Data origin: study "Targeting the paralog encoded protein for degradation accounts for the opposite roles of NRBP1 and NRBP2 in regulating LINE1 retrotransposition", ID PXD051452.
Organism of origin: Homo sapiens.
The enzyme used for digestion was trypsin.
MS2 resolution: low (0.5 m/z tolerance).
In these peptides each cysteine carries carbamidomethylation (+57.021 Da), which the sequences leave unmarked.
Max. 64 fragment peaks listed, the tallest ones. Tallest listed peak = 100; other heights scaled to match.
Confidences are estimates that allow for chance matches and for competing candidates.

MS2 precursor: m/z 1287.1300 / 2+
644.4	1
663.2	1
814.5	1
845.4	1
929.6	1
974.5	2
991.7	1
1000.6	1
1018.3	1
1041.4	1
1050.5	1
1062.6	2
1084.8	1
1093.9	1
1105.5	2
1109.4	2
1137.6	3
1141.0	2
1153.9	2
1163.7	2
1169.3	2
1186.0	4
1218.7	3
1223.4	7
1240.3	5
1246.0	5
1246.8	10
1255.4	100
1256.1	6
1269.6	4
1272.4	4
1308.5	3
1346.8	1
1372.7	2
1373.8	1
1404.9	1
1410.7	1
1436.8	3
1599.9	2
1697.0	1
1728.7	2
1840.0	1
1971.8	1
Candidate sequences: unassigned
Precursor neutral mass: 2572.245 Da